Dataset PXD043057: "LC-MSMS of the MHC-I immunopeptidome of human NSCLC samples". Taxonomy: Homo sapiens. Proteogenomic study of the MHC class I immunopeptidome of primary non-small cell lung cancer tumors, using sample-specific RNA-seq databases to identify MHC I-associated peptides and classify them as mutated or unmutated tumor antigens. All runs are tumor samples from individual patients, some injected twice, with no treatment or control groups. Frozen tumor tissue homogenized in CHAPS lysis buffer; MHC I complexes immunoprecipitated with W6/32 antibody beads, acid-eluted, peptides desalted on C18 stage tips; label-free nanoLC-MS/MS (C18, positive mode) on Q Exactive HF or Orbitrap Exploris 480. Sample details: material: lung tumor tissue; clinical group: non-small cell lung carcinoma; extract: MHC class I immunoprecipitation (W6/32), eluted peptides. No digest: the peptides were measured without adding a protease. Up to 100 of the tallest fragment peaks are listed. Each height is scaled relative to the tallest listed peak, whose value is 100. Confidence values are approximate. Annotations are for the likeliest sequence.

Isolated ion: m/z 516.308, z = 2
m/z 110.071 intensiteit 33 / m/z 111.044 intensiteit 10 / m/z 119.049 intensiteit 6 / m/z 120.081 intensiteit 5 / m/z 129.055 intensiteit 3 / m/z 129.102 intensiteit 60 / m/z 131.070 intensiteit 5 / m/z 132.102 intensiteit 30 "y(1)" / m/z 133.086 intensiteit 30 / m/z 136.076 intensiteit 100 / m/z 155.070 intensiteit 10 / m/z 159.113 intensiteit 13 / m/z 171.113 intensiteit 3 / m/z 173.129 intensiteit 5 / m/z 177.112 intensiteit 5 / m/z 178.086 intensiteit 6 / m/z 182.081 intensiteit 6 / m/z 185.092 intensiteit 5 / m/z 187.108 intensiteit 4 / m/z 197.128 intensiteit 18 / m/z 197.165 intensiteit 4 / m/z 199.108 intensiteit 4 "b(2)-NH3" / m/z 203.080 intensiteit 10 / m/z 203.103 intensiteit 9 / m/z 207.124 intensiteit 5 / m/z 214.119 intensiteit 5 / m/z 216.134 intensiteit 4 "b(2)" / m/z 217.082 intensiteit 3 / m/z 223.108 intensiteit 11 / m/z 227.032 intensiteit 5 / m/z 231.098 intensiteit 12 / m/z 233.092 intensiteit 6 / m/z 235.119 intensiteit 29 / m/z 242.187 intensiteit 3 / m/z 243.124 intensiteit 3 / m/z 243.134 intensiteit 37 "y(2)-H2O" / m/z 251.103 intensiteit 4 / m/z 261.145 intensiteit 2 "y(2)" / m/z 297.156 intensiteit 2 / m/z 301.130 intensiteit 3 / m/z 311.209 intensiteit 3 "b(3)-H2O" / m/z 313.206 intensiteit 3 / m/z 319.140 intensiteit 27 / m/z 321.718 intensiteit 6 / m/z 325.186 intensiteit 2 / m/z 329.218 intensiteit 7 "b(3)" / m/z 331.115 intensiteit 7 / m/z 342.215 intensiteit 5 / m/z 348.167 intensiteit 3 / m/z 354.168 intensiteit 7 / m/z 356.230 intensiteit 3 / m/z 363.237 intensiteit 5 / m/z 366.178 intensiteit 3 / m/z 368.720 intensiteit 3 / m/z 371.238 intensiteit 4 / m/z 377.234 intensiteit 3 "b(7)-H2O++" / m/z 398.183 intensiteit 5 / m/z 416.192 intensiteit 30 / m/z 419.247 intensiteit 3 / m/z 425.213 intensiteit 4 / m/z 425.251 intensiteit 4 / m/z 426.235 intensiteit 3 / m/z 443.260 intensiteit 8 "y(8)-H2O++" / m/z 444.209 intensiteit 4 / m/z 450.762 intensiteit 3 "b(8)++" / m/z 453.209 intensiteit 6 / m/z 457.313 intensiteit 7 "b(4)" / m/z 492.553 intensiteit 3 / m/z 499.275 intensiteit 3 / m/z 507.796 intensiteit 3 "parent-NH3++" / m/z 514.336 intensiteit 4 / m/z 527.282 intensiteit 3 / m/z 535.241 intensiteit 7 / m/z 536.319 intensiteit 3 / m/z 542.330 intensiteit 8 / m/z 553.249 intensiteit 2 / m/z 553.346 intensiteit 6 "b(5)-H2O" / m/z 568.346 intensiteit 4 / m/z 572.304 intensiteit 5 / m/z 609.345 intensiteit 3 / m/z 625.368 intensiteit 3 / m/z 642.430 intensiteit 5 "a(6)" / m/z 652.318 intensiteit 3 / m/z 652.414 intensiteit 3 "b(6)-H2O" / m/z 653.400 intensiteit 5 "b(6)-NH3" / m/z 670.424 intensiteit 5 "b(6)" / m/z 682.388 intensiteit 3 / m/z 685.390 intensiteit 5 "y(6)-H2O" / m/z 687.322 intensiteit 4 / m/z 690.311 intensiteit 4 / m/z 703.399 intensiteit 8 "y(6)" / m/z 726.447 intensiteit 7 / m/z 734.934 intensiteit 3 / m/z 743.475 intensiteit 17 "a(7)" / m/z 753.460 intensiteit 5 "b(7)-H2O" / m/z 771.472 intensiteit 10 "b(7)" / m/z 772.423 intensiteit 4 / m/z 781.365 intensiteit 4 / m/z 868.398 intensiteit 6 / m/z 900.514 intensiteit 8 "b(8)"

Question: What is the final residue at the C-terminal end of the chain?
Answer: It is leucine or isoleucine (L/I).

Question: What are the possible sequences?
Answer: KSIKNVTEL (confidence 99%)
Another precursor seems to contribute: YSEVHPHY (2+), giving 182.081 y(1); 251.103 b(2); 319.140 y(2); 416.192 y(3); 553.249 y(4); 652.318 y(5); 781.365 y(6); 868.398 y(7)